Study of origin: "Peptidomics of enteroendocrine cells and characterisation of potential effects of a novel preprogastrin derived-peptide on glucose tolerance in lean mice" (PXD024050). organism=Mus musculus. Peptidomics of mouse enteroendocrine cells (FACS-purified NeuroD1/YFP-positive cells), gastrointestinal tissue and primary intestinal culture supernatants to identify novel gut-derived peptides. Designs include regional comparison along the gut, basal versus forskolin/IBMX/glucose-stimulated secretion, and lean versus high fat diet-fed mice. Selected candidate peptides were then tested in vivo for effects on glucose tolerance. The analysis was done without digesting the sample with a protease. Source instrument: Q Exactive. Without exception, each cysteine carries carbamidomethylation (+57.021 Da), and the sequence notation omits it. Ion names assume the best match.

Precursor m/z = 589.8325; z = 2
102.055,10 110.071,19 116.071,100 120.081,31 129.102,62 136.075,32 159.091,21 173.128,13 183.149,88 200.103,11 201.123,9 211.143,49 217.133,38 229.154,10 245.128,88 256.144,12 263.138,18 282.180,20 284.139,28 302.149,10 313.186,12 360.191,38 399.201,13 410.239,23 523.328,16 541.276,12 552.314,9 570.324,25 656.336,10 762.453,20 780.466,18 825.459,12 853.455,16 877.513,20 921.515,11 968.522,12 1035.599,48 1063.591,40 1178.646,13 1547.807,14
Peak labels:
- 102.055: imm. E
- 116.071: y1
- 159.091: imm. W
- 183.149: a2
- 200.103: int AQ
- 211.143: b2
- 282.180: b3
- 284.139: y2-18
- 302.149: y2
- 313.186: int LAQ
- 399.201: y3
- 410.239: b4
- 523.328: b5
- 541.276: int KEPW
- 656.336: y5
- 762.453: b7-18
- 780.466: b7
- 877.513: b8
- 968.522: y8
- 1035.599: a9
- 1063.591: b9
Proposed peptides:
#1 PLAQLKEPWP, 99%
PTMs: none
Monoisotopic mass: 1177.6495 Da
Protein: Ribosomal protein S6 kinase alpha-1 (Rps6ka1, P18653)
Position in protein: 2-11
Taxon: Mus musculus
Observed mass: 1177.650 Da
Order taken from the database: P1-L2, K6-E7